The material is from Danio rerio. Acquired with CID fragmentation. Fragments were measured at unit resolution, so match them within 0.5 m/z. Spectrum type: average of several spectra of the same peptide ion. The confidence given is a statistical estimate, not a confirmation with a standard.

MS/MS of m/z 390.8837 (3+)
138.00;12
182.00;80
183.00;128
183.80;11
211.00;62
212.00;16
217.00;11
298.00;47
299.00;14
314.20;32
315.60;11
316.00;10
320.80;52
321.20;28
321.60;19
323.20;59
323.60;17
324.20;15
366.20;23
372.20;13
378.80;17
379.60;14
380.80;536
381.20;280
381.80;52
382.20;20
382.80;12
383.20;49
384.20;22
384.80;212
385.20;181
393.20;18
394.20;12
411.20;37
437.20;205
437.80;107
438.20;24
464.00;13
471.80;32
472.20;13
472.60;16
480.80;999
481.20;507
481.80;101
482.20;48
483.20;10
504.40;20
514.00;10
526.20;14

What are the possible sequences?
E(pyro)VSLDEIQKK (confident, 99%)

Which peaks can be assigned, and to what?
183.00 [a2+] | 211.00 [b2+] | 298.00 [b3+] | 323.20 [y5++] | 380.80 [y6++] | 411.20 [b4+] | 437.20 [y7++] | 480.80 [y8++]

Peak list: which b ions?
b2, b3 and b4.

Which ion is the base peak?
The ion at m/z 480.80 is y8++, corresponding to the last 8 residues (SLDEIQKK), charge 2+.